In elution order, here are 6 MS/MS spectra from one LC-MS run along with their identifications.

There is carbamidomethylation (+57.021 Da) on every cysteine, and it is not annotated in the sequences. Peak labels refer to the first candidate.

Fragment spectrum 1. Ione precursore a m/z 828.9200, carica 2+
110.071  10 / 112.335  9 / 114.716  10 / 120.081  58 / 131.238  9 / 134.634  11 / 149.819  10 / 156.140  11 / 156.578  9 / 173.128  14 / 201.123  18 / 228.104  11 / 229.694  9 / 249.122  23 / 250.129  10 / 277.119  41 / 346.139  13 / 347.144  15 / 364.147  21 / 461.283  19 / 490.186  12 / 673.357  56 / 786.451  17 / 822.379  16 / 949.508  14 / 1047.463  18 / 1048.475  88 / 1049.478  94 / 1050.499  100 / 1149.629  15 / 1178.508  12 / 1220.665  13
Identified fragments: 461.283 [y4], 673.357 [y6 +PD], 786.451 [y7 +I], 949.508 [y8 +Y], 1149.629 [y10 +VT], 1220.665 [y11 +A], 490.186 [b5-18]
Top hit: DGTYAVTYIPDKTGR - highly likely
Modified residues: none
Chemical formula: C73H113N19O25
Order not fixed by the main ion series: D1-Y4, V6-T7, P10-D11, K12-R15

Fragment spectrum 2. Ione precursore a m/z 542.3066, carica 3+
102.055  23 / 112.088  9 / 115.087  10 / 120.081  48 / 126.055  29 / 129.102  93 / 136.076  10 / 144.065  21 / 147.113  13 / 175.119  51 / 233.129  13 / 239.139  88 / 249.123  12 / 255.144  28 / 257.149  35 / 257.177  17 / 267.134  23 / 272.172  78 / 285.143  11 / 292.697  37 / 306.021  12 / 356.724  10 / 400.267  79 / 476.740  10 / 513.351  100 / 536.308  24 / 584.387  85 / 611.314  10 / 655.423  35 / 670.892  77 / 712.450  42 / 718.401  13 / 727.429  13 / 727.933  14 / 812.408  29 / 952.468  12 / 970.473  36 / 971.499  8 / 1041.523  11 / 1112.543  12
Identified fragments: 147.113 [y1 +K], 400.267 [y3 +PR], 513.351 [y4 +I], 257.177 [y4(2+)], 584.387 [y5 +A], 292.697 [y5(2+)], 712.450 [y6 +Q], 356.724 [y6(2+)], 1041.523 [b9], 129.102 [y1-18], 536.308 [precursor-18(3+)], 102.055 [Imm-E], 112.088 [Imm-R-17]
Top hit: LDLSENQIQAIPRK - highly likely
Modified residues: none
Chemical formula: C70H121N21O23
Order not fixed by the main ion series: L1-I8, P12-R13

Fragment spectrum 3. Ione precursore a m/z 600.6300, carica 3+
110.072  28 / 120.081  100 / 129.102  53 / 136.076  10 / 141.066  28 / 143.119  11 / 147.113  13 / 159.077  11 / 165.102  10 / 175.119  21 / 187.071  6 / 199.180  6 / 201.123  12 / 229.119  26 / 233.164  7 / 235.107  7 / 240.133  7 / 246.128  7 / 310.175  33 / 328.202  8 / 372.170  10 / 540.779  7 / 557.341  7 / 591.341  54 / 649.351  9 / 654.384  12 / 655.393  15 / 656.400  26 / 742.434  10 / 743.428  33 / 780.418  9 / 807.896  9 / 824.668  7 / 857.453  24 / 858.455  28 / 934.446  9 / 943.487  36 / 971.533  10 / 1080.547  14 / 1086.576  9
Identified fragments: 147.113 [y1 +K], 310.175 [y2 +Y], 780.418 [y7], 943.487 [y8 +Y], 1080.547 [y9 +H], 540.779 [y9(2+)], 187.071 [b2 +AD], 129.102 [y1-18], 159.077 [a2], 110.072 [Imm-H], 120.081 [Imm-F], 136.076 [Imm-Y]
Top hit: ADFCIIHYAGKVDYK - highly likely
Modified residues: only the fixed ones
Chemical formula: C83H122N20O23S
Order not fixed by the main ion series: A1-D2, F3-I6, A9-D13

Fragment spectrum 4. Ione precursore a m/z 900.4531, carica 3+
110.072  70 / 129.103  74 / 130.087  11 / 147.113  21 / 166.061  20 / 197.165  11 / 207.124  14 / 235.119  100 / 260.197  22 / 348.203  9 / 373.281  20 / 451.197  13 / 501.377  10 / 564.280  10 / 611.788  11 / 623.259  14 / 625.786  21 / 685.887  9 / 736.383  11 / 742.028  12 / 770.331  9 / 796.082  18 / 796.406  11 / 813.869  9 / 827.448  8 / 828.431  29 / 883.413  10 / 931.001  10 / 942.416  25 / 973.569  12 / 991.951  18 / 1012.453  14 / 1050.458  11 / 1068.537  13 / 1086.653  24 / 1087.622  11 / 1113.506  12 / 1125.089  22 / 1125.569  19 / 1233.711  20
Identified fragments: 147.113 [y1 +K], 260.197 [y2 +I], 373.281 [y3 +L], 501.377 [y4 +K], 973.569 [y8], 1086.653 [y9 +L], 1233.711 [y10 +F], 685.887 [y11(2+) +H], 931.001 [y15(2+)], 1068.537 [y17(2+) +CD], 1125.089 [y18(2+) +L], 796.082 [y19(3+) +H], 828.431 [y20(3+) +P], 451.197 [b4], 564.280 [b5 +L], 1050.458 [b17(2+)], 129.103 [y1-18], 130.087 [y1-17], 348.203 [PHL internal], 623.259 [PHLCD internal], 770.331 [PHLCDF internal], 110.072 [Imm-H]
Top hit: TDPHLCDFLETHFLDEEVKLIK - almost certain
Modified residues: only the fixed ones
Chemical formula: C122H187N29O38S
Order not fixed by the main ion series: T1-D2, C6-D7, F8-T11, D15-E17

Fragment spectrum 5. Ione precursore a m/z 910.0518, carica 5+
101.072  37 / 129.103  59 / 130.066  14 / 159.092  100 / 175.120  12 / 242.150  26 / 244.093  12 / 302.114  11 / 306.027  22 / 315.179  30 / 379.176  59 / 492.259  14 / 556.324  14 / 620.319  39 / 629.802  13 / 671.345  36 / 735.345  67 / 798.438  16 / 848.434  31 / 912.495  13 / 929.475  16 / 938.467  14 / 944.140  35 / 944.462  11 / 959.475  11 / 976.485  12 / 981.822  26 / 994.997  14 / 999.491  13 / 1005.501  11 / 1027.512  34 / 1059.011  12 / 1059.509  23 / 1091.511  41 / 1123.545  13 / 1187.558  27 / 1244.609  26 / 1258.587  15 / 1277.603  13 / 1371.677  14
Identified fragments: 175.120 [y1 +R], 379.176 [y3 +GM[+15.9949]], 492.259 [y4 +L], 620.319 [y5 +Q], 735.345 [y6 +D], 848.434 [y7 +L], 976.485 [y8 +Q], 1091.511 [y9 +D], 1277.603 [y10 +W], 798.438 [b8], 929.475 [b9 +M], 1187.558 [b11 +EE], 1258.587 [b12 +A], 629.802 [b12(2+)], 1371.677 [b13 +L], 315.179 [y3-64], 556.324 [y5-64], 671.345 [y6-64], 912.495 [y8-64], 959.475 [y8-17], 1027.512 [y9-64], 242.150 [QL internal], 244.093 [DQ internal], 302.114 [WD internal], 101.072 [Imm-Q], 159.092 [Imm-W]
Top hit: KIEDLGAAMEEALILDNKYTEHSTVGLAQQWDQLDQLGM[+15.9949]R - highly likely
Modified residues: oxidation on M39
Chemical formula: C196H313N53O67S2
Order not fixed by the main ion series: K1-A8, I14-Q30, G38-M39

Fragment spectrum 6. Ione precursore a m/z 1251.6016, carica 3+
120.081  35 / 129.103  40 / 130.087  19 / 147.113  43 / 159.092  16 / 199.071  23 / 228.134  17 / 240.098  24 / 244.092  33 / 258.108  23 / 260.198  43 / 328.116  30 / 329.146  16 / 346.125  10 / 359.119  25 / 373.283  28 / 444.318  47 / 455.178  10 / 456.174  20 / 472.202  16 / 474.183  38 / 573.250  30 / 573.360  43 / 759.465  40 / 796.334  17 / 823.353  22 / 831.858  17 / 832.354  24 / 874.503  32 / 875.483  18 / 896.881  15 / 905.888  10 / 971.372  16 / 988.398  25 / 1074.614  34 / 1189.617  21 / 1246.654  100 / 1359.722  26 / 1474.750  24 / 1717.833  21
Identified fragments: 147.113 [y1 +K], 260.198 [y2 +L], 373.283 [y3 +L], 444.318 [y4 +A], 573.360 [y5 +E], 759.465 [y7 +SV], 874.503 [y8 +D], 1074.614 [y10 +SL], 1189.617 [y11 +D], 1246.654 [y12 +G], 1359.722 [y13 +L], 1474.750 [y14 +D], 1717.833 [y16 +NE], 346.125 [b3 +DTE], 474.183 [b4 +Q], 573.250 [b5 +V], 988.398 [b8 +DNW], 796.334 [b13(2+)], 831.858 [b14(2+) +A], 129.103 [y1-18], 130.087 [y1-17], 199.071 [b2-18], 328.116 [b3-18], 456.174 [b4-18], 971.372 [b8-17], 823.353 [b14-17(2+)], 896.881 [b15-17(2+)], 228.134 [QV internal], 240.098 [EQ-18 internal], 244.092 [NE internal], 258.108 [EQ internal], 329.146 [VDN internal], 359.119 [NED internal], 472.202 [EQVD internal], 120.081 [Imm-F], 159.092 [Imm-W], 832.354 [b14(2+) M+1]
Top hit: DTEQVDNWMSKQEAFLLNEDLGDSLDSVEALLK - almost certain
Modified residues: none
Chemical formula: C162H254N40O60S
Order not fixed by the main ion series: D1-E3, D6-W8, M9-E13, F15-L17, N18-E19, S24-L25, S27-V28

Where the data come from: The material is from Homo sapiens. Conditions of this sample: run type: fraction series; material: kidney cortex biopsy, pooled; fraction: gel slice 04. The protease used was trypsin. The mass spectrometer was Q Exactive HF.